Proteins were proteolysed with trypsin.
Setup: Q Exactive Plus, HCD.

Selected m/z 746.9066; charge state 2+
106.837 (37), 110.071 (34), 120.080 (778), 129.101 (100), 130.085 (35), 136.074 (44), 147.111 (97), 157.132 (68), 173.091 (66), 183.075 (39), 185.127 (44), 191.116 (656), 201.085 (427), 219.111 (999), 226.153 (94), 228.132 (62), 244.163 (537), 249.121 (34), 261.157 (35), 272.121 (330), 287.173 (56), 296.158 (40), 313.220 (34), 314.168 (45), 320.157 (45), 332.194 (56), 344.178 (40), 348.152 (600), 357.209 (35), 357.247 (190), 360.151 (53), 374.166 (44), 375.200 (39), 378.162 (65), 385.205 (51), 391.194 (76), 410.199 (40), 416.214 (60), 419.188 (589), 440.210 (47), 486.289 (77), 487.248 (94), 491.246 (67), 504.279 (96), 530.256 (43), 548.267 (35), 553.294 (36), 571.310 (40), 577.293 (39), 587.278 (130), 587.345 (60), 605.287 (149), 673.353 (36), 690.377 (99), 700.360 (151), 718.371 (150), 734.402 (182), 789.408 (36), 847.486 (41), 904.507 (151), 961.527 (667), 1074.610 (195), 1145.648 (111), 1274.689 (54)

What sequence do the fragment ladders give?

Precursor m/z 746.9066, charge 2+, neutral mass 1491.799 Da.

Reading from the C-terminal end, the y series starts at water plus a proton (19.018):
y1 147.111: +128.093 = K
y2 244.163: +97.052 = P
y3 357.247: +113.084 = L/I
y4 486.289: +129.042 = E
y6 734.402: +248.113 = possibly F + T
y7 847.486: +113.084 = L/I
y8 904.507: +57.021 = G
y9 961.527: +57.020 = G
y10 1074.610: +113.083 = L/I
y11 1145.648: +71.038 = A
y12 1274.689: +129.041 = E
Between the last y ion and the whole peptide (MH+): 218.12 = possibly A + F

We read the b series from the N-terminus, starting from a proton (1.007):
b2 219.111: +218.104 = possibly A + F
b3 348.152: +129.041 = E
b4 419.188: +71.036 = A

Together the steps give [gap 218.104]EALGGL[gap 248.113]ELPK, with each open stretch written as its mass. L is written for L/I.

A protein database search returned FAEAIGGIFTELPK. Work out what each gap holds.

218.104 = FA (calculated 218.106)
248.113 = FT (calculated 248.116)
Whole peptide: calculated 1491.797 Da, measured 1491.799.

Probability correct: 99%
Annotation: 147.111 (y1), 244.163 (y2), 357.247 (y3), 486.289 (y4), 734.402 (y6), 847.486 (y7), 904.507 (y8), 961.527 (y9), 1074.610 (y10), 1145.648 (y11), 1274.689 (y12), 219.111 (b2), 348.152 (b3), 419.188 (b4), 129.101 (y1-H2O), 130.085 (y1-NH3), 226.153 (y2-H2O), 191.116 (a2), 320.157 (a3), 391.194 (a4), 157.132 (int(AI-CO)), 173.091 (int(AE-CO)), 183.075 (int(AE-H2O)), 185.127 (int(AI)), 201.085 (int(AE)), 228.132 (int(IGG)), 249.121 (int(FT)), 261.157 (int(IF)), 272.121 (int(AEA)), 296.158 (int(EAI-H2O)), 314.168 (int(EAI)), 344.178 (int(TEL)), 360.151 (int(FTE-H2O)), 375.200 (int(GGIF)), 378.162 (int(FTE)), 385.205 (int(AEAI)), 491.246 (int(IFTE)), 120.080 (immonium F)